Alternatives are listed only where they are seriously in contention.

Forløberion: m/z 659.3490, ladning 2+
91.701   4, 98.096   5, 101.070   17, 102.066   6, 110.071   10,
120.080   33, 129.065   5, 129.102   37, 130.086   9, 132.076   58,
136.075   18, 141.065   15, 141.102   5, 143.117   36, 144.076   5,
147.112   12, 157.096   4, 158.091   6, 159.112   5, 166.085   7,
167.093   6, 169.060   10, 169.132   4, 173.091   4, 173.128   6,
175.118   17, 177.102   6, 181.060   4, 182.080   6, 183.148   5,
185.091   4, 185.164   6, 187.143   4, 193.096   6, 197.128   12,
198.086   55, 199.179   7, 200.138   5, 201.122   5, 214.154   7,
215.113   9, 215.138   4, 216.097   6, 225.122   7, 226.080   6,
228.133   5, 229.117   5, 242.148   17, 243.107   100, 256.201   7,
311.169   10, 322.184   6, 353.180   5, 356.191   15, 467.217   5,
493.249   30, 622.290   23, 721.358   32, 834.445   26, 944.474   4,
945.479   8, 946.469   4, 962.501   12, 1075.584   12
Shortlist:
1) (cam)-GQLQLVEGNFR - moderate
Ions assigned: {"b2+": 243.11, "imm(F)": 120.08, "y6+": 721.36, "y4+": 493.25, "y7+": 834.45, "y5+": 622.29, "y1+": 175.12, "int QL": 242.15, "imm(Q)": 101.07, "b3+": 356.19, "y8+": 962.50, "y9+": 1075.58, "a2+": 215.11, "y8-NH3+": 945.48, "int QL-CO": 214.15, "y1-NH3+": 158.09, "b2-NH3+": 226.08, "y2+": 322.18, "b4-NH3+": 467.22, "int VE": 229.12, "int VE-CO": 201.12}

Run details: The peptides result from digestion with trypsin. Ions fragmented via HCD.